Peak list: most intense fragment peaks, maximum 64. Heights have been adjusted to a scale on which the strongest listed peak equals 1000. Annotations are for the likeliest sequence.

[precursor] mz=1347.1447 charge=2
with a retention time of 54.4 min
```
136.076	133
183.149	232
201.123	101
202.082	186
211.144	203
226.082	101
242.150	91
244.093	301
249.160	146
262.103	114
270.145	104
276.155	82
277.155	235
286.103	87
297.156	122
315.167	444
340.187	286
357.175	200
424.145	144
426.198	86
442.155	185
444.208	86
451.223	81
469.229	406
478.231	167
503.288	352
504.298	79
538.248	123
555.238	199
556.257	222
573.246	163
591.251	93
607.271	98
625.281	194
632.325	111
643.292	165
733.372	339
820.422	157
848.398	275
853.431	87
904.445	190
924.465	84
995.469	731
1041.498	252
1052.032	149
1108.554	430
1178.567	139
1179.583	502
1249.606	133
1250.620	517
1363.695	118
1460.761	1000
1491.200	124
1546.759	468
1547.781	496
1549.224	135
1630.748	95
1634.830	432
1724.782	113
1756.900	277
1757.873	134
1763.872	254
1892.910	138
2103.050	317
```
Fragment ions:
- 276.155: y(2) +EK
- 503.288: y(4) +NL
- 632.325: y(5) +E
- 733.372: y(6) +T
- 848.398: y(7) +D
- 995.469: y(8) +F
- 1108.554: y(9) +I
- 1179.583: y(10) +A
- 1250.620: y(11) +A
- 1363.695: y(12) +I
- 1460.761: y(13) +P
- 1547.781: y(14) +S
- 1634.830: y(15) +S
- 1763.872: y(16) +E
- 1892.910: y(17) +E
- 2103.050: y(19) +PL
- 1052.032: y(19)(2+)
- 262.103: b(3) +SSS
- 244.093: b(3)-18
- 357.175: b(4)-18
- 444.208: b(5)-18
- 573.246: b(6)-18
- 183.149: internal PL-28
- 201.123: internal SL
- 211.144: internal PL
- 340.187: internal EPL
- 469.229: internal EPLE
- 556.257: internal PLEES
- 643.292: internal PLEESS
Peptide: SSSLSEPLEESSPIAAIFDTENLEK
Est. probability: 90%
Could also be: none close
Monoisotopic mass: 2692.2967 Da; Precursor error: -8.1 ppm; Bonds covered: 17 of 24; Protein: Desmoplakin (DSP, E1BKT9); Residues: 2624-2648; Taxon: Bos taurus; Observed mass: 2692.275 Da; Residues whose order the peaks leave open: L4-E6, P7-L8, N22-L23, E24-K25

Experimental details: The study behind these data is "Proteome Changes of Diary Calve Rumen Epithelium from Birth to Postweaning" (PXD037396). Species sampled: Bos taurus. The sample: strain: Holstein; material: rumen epithelium. Proteins were proteolysed with trypsin. The instrument was Q Exactive HF, and the fragmentation method was HCD.